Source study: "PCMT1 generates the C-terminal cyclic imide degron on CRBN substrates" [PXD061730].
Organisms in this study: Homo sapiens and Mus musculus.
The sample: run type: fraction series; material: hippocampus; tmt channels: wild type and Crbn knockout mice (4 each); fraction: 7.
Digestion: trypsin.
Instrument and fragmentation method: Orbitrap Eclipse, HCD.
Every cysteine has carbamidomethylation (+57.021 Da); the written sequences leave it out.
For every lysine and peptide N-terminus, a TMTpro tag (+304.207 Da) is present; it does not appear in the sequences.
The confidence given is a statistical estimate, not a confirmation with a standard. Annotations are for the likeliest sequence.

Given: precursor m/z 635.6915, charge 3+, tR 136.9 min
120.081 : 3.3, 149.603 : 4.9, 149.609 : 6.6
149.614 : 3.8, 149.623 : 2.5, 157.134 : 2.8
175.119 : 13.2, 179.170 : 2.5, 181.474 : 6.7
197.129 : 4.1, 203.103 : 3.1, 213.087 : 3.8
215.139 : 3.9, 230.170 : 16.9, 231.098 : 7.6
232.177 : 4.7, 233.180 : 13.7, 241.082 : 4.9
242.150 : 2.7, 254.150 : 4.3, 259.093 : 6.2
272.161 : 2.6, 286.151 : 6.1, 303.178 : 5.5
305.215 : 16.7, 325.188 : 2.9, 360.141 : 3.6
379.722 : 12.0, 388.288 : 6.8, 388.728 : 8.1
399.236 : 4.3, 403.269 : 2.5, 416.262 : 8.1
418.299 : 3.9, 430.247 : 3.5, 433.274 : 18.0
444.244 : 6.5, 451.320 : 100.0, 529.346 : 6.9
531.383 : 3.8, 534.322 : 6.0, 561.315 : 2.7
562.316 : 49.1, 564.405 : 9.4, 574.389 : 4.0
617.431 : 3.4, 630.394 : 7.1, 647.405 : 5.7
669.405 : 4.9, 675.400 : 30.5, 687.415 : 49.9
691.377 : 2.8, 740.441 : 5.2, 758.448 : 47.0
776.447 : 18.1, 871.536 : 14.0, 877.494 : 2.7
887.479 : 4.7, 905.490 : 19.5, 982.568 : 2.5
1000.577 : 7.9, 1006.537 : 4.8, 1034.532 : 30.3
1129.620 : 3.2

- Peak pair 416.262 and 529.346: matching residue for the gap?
  A residue mass of 113.084, that of leucine or isoleucine (L/I), matches the observed gap of 113.084.

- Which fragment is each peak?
  175.119 [y1]; 303.178 [y2]; 416.262 [y3]; 529.346 [y4]; 630.394 [y5]; 687.415 [y6]; 758.448 [y7]; 871.536 [y8]; 1000.577 [y9]; 1129.620 [y10]; 433.274 [b1]; 562.316 [b2]; 675.400 [b3]; 776.447 [b4]; 905.490 [b5]; 1034.532 [b6]; 286.151 [y2-17]; 399.236 [y3-17]; 669.405 [y6-18]; 740.441 [y7-18]; 982.568 [y9-18]; 887.479 [b5-18]; 534.322 [a2]; 647.405 [a3]; 877.494 [a5]; 1006.537 [a6]; 197.129 [internal-LT-18]; 203.103 [internal-TE-28]; 213.087 [internal-TE-18]; 215.139 [internal-LT]; 231.098 [internal-TE]; 241.082 [internal-EE-18]; 242.150 [internal-LQ]; 254.150 [internal-GTI-18]; 259.093 [internal-EE]; 272.161 [internal-GTI]; 360.141 [internal-TEE]; 305.215 [cleaved tag]

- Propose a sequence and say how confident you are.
  QELTEELAGTILQR (0.99)

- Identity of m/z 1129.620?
  m/z 1129.620 is due to y10, that is, the last 10 residues (EELAGTILQR), charge 1+.